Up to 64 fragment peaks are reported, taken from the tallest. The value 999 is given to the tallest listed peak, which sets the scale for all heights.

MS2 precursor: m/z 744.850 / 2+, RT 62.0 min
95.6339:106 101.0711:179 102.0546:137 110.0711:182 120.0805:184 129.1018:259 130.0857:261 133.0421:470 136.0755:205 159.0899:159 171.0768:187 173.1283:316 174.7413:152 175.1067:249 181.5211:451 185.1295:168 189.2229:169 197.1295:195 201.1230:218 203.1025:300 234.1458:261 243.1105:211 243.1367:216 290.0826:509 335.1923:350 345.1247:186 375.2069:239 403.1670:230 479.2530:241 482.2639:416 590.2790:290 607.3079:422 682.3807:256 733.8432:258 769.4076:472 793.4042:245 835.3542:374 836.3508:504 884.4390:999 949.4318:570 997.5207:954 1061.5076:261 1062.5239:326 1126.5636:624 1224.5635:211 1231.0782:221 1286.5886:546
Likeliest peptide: TTC(+57.02)EIDSSLFTSK
P(correct): 0.99
Modifications: carbamidomethylation on C3; Molecular formula: C62H101N15O25S; Calculated monoisotopic mass: 1487.6814 Da; Bonds covered: 9 of 12; Organism: Toxoplasma gondii; Observed mass: 1487.685 Da
Peak assignments:
95.6339 106 ?
101.0711 179 ?
102.0546 137 immonium E
110.0711 182 ?
120.0805 184 immonium F
129.1018 259 y1-H2O
130.0857 261 y1-NH3
133.0421 470 immonium C(cam)
136.0755 205 ?
159.0899 159 ?
171.0768 187 ?
173.1283 316 internal SL-CO
174.7413 152 ?
175.1067 249 a2
181.5211 451 ?
185.1295 168 ?
189.2229 169 ?
197.1295 195 ?
201.1230 218 internal SL
203.1025 300 b2
234.1458 261 y2
243.1105 211 ?
243.1367 216 ?
290.0826 509 internal C(+57.02)E
335.1923 350 y3
345.1247 186 b3-H2O
375.2069 239 ?
403.1670 230 internal C(+57.02)EI
479.2530 241 ?
482.2639 416 y4
590.2790 290 ?
607.3079 422 ?
682.3807 256 y6
733.8432 258 ?
769.4076 472 y7
793.4042 245 ?
835.3542 374 ?
836.3508 504 ?
884.4390 999 y8
949.4318 570 ?
997.5207 954 y9
1061.5076 261 ?
1062.5239 326 ?
1126.5636 624 y10
1224.5635 211 ?
1231.0782 221 ?
1286.5886 546 y11

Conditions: The sample was obtained from Toxoplasma gondii ME49. Sample details: strain: ME49; extract: in-gel tryptic digest. Enzyme used for proteolysis: trypsin. The instrument used was Orbitrap Eclipse.